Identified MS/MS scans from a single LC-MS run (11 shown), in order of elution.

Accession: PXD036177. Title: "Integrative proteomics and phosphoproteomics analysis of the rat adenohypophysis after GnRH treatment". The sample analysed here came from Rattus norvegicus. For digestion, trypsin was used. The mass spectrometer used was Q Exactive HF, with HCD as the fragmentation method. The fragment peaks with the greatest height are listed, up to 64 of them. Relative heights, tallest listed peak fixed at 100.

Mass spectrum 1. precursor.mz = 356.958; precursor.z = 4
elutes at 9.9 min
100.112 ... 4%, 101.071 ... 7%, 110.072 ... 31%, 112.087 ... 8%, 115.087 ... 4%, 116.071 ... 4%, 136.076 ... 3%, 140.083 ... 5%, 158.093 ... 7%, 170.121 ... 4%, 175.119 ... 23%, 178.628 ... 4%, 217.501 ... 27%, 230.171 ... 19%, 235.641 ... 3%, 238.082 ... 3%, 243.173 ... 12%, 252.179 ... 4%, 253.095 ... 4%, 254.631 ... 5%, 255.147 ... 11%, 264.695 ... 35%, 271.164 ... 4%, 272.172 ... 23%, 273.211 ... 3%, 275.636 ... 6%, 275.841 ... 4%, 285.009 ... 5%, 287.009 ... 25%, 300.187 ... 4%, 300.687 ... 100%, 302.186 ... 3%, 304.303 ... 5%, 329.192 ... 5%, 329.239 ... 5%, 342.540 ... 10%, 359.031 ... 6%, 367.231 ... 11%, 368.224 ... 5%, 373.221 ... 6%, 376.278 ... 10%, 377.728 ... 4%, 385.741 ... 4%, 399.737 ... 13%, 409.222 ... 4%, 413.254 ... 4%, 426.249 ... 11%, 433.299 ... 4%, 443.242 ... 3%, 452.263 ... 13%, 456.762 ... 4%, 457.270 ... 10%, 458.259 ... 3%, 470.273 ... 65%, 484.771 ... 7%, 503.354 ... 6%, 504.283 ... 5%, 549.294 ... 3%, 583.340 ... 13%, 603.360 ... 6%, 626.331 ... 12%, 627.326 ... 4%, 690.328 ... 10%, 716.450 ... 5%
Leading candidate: [TMT6plex]-HHTIM[Oxidation]PSK[TMT6plex]
Estimated probability: 0.90
Alternatives: none
Chemical formula: C57[13C]8H107N15[15N]2O16S
Bond coverage: 3 of 7
Taxon: Rattus norvegicus
Interpreted peaks: 376.28 = y_1, 367.23 = b_1, 504.28 = b_2, 272.17 = y_3-17^2, 452.26 = y_6-18^2, 110.07 = imm. H, 230.17 = whole tag

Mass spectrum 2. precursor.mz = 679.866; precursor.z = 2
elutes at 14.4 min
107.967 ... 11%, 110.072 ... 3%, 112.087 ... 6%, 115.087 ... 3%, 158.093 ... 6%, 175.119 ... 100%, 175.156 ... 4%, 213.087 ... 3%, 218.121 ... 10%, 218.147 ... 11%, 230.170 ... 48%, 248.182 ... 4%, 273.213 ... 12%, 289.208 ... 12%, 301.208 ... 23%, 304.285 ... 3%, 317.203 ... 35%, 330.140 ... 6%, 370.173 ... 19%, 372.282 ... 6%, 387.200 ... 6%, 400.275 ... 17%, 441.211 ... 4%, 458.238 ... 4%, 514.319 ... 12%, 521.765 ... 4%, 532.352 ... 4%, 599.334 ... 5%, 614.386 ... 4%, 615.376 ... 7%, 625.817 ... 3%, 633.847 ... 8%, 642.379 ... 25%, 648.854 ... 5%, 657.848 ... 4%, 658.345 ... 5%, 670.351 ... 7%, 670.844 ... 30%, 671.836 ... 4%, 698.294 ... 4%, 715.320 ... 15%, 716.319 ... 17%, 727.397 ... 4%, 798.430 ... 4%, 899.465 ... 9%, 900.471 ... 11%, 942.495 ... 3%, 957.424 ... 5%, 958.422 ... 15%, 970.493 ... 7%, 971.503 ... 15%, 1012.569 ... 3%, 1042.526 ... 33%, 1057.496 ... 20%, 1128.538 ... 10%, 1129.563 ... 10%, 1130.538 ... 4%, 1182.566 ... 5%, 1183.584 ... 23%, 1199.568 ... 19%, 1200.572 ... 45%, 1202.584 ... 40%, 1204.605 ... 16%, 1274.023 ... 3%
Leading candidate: [TMT6plex]-SPGQQATIGDR
Estimated probability: 0.99
Alternatives: none
Chemical formula: C53[13C]4H96N17[15N]O20
Bond coverage: 6 of 10
Interpreted peaks: 175.12 = y_1, 1042.53 = y_10, 521.77 = y_10^2, 317.20 = b_1, 599.33 = b_4, 727.40 = b_5, 798.43 = b_6, 1012.57 = b_8, 158.09 = y_1-17, 330.14 = y_3-17, 289.21 = a_1, 112.09 = imm. R-17, 230.17 = whole tag

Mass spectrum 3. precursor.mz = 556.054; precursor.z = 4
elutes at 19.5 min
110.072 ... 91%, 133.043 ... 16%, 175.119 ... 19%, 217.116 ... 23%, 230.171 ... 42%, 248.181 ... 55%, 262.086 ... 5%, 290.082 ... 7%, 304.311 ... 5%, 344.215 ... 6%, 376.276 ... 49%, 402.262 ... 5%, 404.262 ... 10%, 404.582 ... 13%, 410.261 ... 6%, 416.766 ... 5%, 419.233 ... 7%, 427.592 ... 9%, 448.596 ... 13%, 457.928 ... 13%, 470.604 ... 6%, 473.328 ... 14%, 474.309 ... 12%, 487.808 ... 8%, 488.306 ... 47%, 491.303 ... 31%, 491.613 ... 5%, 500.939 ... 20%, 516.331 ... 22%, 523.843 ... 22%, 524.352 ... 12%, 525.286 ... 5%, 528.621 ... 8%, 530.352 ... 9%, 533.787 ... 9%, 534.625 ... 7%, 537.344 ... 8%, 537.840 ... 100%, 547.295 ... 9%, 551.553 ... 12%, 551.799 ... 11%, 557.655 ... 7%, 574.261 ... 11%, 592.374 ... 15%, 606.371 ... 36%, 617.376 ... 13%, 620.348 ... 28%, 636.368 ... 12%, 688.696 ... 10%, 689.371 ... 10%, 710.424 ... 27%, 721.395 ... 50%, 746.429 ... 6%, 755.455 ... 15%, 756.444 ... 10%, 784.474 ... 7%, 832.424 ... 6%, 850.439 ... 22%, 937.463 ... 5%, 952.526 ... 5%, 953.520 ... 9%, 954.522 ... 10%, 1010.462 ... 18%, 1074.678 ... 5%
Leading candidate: [TMT6plex]-GK[TMT6plex]YPAVHC[Carbamidomethyl]ETEDK[TMT6plex]
Estimated probability: 0.99
Alternatives: none
Chemical formula: C89[13C]12H160N21[15N]3O29S
Bond coverage: 9 of 12
Taxon: Rattus norvegicus
Interpreted peaks: 376.28 = y_1, 491.30 = y_2, 620.35 = y_3, 721.40 = y_4, 850.44 = y_5, 1010.46 = y_6, 574.26 = y_7^2, 404.26 = b_3^2, 488.31 = b_5^2, 1074.68 = b_6, 537.84 = b_6^2, 606.37 = b_7^2, 404.58 = b_7^3, 457.93 = b_8^3, 500.94 = b_9^3, 534.63 = b_10^3, 832.42 = y_5-18, 551.55 = p-18^4, 551.80 = p-17^4, 262.09 = C[Carbamidomethyl]E-28 internal, 290.08 = C[Carbamidomethyl]E internal, 110.07 = imm. H, 133.04 = imm. C(cam), 230.17 = whole tag

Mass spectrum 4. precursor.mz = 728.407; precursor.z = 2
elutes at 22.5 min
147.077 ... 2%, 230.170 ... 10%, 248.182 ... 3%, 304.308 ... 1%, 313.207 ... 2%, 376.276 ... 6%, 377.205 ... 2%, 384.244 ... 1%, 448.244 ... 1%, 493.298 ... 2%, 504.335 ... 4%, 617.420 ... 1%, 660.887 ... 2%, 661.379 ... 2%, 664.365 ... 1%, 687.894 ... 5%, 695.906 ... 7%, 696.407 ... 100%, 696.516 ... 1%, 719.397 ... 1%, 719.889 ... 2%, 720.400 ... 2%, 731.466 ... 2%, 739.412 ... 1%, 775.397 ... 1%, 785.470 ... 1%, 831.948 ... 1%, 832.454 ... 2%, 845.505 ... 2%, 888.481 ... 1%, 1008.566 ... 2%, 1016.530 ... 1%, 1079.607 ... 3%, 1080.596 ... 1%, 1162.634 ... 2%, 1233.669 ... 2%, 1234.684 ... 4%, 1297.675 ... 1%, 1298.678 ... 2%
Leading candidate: [TMT6plex]-M[Oxidation]AYNNIQK[TMT6plex]
Estimated probability: 0.90
Alternatives: none
Chemical formula: C58[13C]8H108N14[15N]2O18S
Bond coverage: 7 of 7
Taxon: Rattus norvegicus
Interpreted peaks: 376.28 = y_1, 504.34 = y_2, 617.42 = y_3, 731.47 = y_4, 845.51 = y_5, 1008.57 = y_6, 1079.61 = y_7, 377.21 = b_1, 448.24 = b_2, 384.24 = b_2-64, 775.40 = b_5-64, 888.48 = b_6-64, 1016.53 = b_7-64, 696.41 = p-64^2, 719.40 = p-18^2, 719.89 = p-17^2, 230.17 = whole tag

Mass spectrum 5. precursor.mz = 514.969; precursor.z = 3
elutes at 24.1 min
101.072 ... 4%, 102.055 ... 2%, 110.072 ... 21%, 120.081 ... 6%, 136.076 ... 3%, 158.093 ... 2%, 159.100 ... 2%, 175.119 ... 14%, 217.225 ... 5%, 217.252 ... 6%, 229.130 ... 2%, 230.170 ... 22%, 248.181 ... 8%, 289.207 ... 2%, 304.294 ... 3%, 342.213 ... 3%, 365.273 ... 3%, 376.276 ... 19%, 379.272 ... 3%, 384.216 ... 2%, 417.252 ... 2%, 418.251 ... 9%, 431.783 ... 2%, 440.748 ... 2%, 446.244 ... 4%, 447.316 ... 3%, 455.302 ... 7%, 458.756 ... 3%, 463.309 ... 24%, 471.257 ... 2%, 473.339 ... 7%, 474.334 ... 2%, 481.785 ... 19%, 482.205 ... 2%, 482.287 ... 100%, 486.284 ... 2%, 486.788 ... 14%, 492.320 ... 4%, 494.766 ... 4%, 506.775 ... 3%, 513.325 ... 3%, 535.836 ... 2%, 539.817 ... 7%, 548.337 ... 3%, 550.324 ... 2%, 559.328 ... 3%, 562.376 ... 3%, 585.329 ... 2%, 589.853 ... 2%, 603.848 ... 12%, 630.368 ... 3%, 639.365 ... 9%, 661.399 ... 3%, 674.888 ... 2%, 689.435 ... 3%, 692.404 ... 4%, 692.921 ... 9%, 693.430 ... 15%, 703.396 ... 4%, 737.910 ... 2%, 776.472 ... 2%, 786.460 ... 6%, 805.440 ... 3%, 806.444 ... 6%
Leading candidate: [TMT6plex]-ISEAHSELAK[TMT6plex]
Estimated probability: 0.90
Alternatives: none
Chemical formula: C62[13C]8H117N15[15N]2O21
Bond coverage: 6 of 9
Taxon: Rattus norvegicus
Interpreted peaks: 376.28 = y_1, 447.32 = y_2, 689.44 = y_4, 776.47 = y_5, 559.33 = b_3, 630.37 = b_4, 384.22 = b_5^2, 102.06 = imm. E, 110.07 = imm. H, 230.17 = whole tag

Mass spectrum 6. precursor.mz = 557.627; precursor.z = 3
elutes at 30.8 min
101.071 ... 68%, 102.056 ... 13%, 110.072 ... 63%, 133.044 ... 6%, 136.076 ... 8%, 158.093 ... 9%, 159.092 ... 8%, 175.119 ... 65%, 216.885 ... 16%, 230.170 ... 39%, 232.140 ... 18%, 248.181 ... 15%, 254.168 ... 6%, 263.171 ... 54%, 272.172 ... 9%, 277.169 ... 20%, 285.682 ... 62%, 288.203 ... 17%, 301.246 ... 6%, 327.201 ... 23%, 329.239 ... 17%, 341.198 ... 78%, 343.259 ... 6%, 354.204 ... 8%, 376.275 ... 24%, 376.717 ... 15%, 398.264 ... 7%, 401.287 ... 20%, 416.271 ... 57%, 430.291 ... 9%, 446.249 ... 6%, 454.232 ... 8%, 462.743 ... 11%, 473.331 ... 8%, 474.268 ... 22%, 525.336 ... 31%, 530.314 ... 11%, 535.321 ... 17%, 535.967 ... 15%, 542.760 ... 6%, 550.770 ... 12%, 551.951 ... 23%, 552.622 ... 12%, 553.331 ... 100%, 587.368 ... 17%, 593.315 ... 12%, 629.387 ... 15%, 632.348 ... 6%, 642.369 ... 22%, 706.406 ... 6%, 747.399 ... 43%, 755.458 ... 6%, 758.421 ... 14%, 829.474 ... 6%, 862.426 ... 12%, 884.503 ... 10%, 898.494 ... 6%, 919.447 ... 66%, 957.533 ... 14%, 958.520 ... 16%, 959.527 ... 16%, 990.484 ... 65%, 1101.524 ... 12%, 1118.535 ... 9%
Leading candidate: [TMT6plex]-VSHQAGDC[Carbamidomethyl]WLIR
Estimated probability: 0.99
Alternatives: none
Chemical formula: C70[13C]4H116N21[15N]O20S
Bond coverage: 11 of 11
Taxon: Rattus norvegicus
Interpreted peaks: 175.12 = y_1, 288.20 = y_2, 401.29 = y_3, 587.37 = y_4, 747.40 = y_5, 862.43 = y_6, 919.45 = y_7, 990.48 = y_8, 1118.54 = y_9, 329.24 = b_1, 416.27 = b_2, 553.33 = b_3, 277.17 = b_3^2, 341.20 = b_4^2, 376.72 = b_5^2, 462.74 = b_7^2, 542.76 = b_8^2, 158.09 = y_1-17, 1101.52 = y_9-17, 550.77 = y_9-18^2, 398.26 = b_2-18, 535.32 = b_3-18, 454.23 = b_7-17^2, 301.25 = a_1, 525.34 = a_3, 551.95 = p-17^3, 101.07 = imm. Q, 110.07 = imm. H, 133.04 = imm. C(cam), 159.09 = imm. W, 230.17 = whole tag

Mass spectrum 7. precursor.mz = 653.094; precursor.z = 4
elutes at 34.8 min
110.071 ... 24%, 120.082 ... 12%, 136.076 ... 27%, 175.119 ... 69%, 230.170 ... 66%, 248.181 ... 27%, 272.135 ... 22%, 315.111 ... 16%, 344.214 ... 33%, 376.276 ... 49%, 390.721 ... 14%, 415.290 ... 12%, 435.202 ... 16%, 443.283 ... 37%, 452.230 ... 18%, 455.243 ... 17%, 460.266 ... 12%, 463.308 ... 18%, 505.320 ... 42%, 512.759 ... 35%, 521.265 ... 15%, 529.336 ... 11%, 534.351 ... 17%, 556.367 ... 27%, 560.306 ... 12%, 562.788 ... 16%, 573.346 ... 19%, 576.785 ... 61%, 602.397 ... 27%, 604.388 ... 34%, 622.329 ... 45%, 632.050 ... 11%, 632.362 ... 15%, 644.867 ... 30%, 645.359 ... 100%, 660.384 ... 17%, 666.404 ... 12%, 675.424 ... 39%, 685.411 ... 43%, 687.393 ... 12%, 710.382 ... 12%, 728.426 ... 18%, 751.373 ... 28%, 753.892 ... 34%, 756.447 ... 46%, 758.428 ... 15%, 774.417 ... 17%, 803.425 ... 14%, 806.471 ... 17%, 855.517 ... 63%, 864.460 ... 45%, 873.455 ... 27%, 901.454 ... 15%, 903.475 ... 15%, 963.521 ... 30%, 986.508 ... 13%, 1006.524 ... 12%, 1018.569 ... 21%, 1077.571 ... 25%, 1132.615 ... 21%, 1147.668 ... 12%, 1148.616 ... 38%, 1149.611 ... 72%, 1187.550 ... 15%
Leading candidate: [TMT6plex]-ETLSNETVSSNVIDYGHASK[TMT6plex]
Estimated probability: 0.99
Alternatives: none
Chemical formula: C106[13C]8H183N27[15N]2O40
Bond coverage: 14 of 19
Interpreted peaks: 376.28 = y_1, 463.31 = y_2, 534.35 = y_3, 728.43 = y_5, 1006.52 = y_7, 560.31 = y_8^2, 710.38 = y_11^2, 753.89 = y_12^2, 803.43 = y_13^2, 460.27 = b_2, 573.35 = b_3, 660.38 = b_4, 774.42 = b_5, 903.48 = b_6, 986.51 = b_7-18, 110.07 = imm. H, 136.08 = imm. Y, 230.17 = whole tag

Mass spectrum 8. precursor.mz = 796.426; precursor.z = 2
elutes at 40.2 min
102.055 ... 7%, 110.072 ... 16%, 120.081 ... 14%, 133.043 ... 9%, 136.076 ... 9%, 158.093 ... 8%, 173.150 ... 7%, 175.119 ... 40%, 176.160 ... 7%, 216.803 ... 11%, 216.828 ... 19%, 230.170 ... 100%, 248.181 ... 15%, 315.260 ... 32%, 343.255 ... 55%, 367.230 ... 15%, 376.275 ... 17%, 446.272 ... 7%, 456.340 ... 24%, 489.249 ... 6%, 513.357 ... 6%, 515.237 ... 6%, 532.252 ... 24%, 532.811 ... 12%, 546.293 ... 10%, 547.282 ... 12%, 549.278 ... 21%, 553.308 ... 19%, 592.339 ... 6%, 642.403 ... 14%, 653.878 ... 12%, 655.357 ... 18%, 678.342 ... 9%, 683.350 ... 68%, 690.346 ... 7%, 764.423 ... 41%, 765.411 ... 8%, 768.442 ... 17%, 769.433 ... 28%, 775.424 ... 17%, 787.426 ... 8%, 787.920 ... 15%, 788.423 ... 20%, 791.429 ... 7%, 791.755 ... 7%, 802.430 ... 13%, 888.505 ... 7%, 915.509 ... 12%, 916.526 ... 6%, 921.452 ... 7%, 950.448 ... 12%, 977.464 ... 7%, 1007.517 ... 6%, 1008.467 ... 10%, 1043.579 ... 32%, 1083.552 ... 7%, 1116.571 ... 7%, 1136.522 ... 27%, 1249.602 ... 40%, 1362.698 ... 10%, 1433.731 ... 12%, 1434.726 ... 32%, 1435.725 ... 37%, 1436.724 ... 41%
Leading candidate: [TMT6plex]-ILGEC[Carbamidomethyl]LQPGGYR
Estimated probability: 0.99
Alternatives: none
Chemical formula: C67[13C]4H115N18[15N]O20S
Bond coverage: 8 of 11
Taxon: Rattus norvegicus
Interpreted peaks: 175.12 = y_1, 549.28 = y_5, 950.45 = y_8, 1136.52 = y_10, 1249.60 = y_11, 343.26 = b_1, 456.34 = b_2, 513.36 = b_3, 642.40 = b_4, 802.43 = b_5, 915.51 = b_6, 1043.58 = b_7, 158.09 = y_1-17, 532.25 = y_5-17, 315.26 = a_1, 787.43 = p-18^2, 787.92 = p-17^2, 102.06 = imm. E, 133.04 = imm. C(cam), 136.08 = imm. Y, 230.17 = whole tag, 788.42 = p-17^2+i

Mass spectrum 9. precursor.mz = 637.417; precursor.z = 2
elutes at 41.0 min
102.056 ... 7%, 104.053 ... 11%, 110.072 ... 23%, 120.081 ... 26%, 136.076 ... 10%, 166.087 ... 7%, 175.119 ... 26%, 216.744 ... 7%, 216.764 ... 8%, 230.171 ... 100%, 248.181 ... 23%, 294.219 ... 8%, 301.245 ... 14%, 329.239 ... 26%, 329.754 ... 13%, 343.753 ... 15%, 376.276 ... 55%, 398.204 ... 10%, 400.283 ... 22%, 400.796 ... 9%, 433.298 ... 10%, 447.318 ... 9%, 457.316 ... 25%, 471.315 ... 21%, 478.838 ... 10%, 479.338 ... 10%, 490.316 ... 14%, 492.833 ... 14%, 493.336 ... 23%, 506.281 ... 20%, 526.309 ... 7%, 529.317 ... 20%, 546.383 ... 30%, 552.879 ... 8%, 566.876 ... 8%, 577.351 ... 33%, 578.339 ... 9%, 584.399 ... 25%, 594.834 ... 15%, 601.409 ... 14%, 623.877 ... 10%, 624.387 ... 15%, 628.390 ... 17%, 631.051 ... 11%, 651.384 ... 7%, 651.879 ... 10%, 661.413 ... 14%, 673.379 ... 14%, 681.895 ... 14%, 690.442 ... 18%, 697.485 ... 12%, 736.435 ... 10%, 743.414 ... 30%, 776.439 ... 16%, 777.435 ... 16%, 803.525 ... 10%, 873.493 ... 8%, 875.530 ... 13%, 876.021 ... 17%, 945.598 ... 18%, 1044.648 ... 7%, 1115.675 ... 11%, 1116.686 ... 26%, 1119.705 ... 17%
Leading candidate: [TMT6plex]-VAALISGGK[TMT6plex]
Estimated probability: 0.99
Alternatives: none
Chemical formula: C52[13C]8H106N12[15N]2O15
Bond coverage: 8 of 8
Interpreted peaks: 376.28 = y_1, 433.30 = y_2, 490.32 = y_3, 577.35 = y_4, 690.44 = y_5, 803.53 = y_6, 945.60 = y_8, 329.24 = b_1, 400.28 = b_2, 471.32 = b_3, 584.40 = b_4, 697.49 = b_5, 301.25 = a_1, 230.17 = whole tag

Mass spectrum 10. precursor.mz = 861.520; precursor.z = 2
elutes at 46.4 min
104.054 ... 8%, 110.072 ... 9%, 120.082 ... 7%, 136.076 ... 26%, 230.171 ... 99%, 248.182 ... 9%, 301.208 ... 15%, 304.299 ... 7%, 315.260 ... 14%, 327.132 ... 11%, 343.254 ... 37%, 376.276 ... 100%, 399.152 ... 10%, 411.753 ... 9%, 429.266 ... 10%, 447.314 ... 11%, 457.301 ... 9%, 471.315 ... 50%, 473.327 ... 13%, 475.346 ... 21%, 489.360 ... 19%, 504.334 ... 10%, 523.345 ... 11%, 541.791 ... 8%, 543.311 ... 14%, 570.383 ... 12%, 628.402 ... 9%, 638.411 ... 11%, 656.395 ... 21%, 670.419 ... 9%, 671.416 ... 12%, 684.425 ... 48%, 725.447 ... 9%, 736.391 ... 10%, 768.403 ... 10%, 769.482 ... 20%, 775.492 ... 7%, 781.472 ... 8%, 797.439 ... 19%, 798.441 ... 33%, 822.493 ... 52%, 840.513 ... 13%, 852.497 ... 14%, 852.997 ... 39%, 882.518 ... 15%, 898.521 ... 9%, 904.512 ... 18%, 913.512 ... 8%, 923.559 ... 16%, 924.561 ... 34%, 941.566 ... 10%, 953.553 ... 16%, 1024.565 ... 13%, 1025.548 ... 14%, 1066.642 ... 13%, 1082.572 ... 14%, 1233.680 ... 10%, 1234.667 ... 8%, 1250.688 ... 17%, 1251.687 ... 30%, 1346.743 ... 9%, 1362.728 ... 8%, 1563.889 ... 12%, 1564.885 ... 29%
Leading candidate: [TMT6plex]-AQNILATYELK[TMT6plex]
Estimated probability: 0.90
Alternatives: none
Chemical formula: C73[13C]8H134N16[15N]2O22
Bond coverage: 9 of 10
Taxon: Rattus norvegicus
Interpreted peaks: 376.28 = y_1, 489.36 = y_2, 781.47 = y_4, 882.52 = y_5, 953.55 = y_6, 1066.64 = y_7, 301.21 = b_1, 429.27 = b_2, 543.31 = b_3, 656.40 = b_4, 769.48 = b_5, 840.51 = b_6, 941.57 = b_7, 1233.68 = b_9, 1346.74 = b_10, 822.49 = b_6-18, 923.56 = b_7-18, 628.40 = a_4, 852.50 = p-18^2, 853.00 = p-17^2, 136.08 = imm. Y, 230.17 = whole tag

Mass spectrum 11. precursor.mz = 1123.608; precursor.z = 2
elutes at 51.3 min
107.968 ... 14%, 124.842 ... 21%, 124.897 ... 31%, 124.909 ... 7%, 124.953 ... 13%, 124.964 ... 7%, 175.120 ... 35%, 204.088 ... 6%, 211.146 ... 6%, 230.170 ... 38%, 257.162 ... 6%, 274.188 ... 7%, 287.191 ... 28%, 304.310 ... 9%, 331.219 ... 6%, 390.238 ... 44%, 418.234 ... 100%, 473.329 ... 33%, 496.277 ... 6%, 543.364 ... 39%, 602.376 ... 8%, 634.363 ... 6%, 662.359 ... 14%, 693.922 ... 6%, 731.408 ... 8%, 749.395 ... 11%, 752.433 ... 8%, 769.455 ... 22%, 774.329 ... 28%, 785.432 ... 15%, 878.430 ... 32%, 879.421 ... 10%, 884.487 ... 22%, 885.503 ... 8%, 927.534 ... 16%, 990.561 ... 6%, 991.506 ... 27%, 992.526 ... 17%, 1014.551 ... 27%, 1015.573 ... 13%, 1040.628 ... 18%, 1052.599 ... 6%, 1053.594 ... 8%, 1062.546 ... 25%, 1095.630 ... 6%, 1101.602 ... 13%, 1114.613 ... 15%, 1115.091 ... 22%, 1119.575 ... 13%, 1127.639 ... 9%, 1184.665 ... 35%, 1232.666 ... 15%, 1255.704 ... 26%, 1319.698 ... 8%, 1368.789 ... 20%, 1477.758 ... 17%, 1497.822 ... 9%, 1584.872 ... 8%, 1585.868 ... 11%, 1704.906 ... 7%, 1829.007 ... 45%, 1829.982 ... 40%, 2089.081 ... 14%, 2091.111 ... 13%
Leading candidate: [TMT6plex]-GMPFSELAGLSGTPEGLVVR
Estimated probability: 0.99
Alternatives: none
Chemical formula: C97[13C]4H165N24[15N]O30S
Bond coverage: 14 of 19
Interpreted peaks: 175.12 = y_1, 274.19 = y_2, 543.36 = y_5, 769.46 = y_7, 927.53 = y_9, 1014.55 = y_10, 1127.64 = y_11, 1184.67 = y_12, 1255.70 = y_13, 1368.79 = y_14, 1497.82 = y_15, 1584.87 = y_16, 1829.01 = y_18, 287.19 = b_1, 418.23 = b_2, 662.36 = b_4, 749.40 = b_5, 878.43 = b_6, 991.51 = b_7, 1062.55 = b_8, 1119.58 = b_9, 1232.67 = b_10, 1319.70 = b_11, 1477.76 = b_13, 257.16 = y_2-17, 752.43 = y_7-17, 390.24 = a_2, 634.36 = a_4, 1114.61 = p-18^2, 1115.09 = p-17^2, 496.28 = PEGLV internal, 230.17 = whole tag, 1585.87 = y_16+i